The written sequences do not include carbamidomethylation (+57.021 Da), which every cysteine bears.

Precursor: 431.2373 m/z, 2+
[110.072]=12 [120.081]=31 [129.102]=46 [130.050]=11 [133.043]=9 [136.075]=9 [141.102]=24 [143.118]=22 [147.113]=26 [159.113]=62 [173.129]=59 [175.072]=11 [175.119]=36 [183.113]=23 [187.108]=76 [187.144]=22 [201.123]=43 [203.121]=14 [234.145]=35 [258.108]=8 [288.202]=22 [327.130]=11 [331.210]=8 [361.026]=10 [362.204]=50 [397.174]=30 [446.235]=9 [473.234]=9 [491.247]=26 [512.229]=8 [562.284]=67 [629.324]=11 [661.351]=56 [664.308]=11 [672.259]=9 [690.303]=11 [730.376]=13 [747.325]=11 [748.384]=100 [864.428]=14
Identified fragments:
y1 +K: 147.113
y2 +S: 234.145
y4 +GA: 362.204
y5 +Q(+0.98): 491.247
y6 +A: 562.284
y7 +V: 661.351
y8 +S: 748.384
b2 +IS: 201.123
y1-H2O: 129.102
y5-H2O: 473.234
y8-H2O: 730.376
b2-H2O: 183.113
a2: 173.129
internal-SV-CO: 159.113
internal-SV: 187.108
internal-AQ(+0.98)G: 258.108
ID: ISVAQ(+0.98)GASK (confidence 0.99)
PTMs: deamidation on Q5
Explained intensity: 66%
Cleavages seen: 7 of 8
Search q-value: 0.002
Protein's organism: Homo sapiens
Observed mass: 860.460 Da
Order not fixed by the main ion series: G6-A7

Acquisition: The sample was taken from Homo sapiens. Conditions of this sample: material: sputum. Protease: trypsin. Acquisition was done on Q Exactive HF.